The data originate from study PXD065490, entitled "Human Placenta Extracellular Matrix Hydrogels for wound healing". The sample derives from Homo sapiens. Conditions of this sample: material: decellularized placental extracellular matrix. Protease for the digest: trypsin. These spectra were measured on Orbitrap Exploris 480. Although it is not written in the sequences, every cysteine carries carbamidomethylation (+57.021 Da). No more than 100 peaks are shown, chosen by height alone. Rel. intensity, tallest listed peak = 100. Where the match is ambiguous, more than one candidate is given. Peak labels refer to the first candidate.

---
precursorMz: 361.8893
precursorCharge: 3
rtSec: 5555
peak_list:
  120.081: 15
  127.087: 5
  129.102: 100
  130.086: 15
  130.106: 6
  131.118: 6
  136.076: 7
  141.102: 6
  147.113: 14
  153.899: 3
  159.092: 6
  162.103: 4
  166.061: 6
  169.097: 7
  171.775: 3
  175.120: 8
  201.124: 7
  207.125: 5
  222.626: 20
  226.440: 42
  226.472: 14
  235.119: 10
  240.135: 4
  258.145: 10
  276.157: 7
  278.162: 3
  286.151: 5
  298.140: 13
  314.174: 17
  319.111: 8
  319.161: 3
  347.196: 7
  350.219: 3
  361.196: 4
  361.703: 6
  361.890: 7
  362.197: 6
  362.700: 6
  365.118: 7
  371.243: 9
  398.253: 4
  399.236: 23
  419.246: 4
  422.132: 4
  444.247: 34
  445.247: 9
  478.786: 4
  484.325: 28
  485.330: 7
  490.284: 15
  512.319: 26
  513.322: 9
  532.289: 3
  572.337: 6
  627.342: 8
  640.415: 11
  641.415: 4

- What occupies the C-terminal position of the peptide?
  K (lysine).

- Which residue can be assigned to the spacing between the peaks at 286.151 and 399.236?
  Subtraction gives 113.085, which matches the residue mass of leucine or isoleucine (L/I) (113.084).

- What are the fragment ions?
  147.113 y1
276.157 y2
347.196 y3
444.247 y4
222.626 y4++
572.337 y5
286.151 b2
399.236 b3
512.319 b4
640.415 b5
129.102 y1-H2O
130.086 y1-NH3
258.145 y2-H2O
278.162 y5-NH3++
371.243 a3
484.325 a4
361.890 parent+++
298.140 internal PAE
130.106 y1-H2O isotope
445.247 y4 isotope
485.330 a4 isotope
513.322 b4 isotope
641.415 b5 isotope

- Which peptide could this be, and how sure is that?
    REIIKPAEK, 99%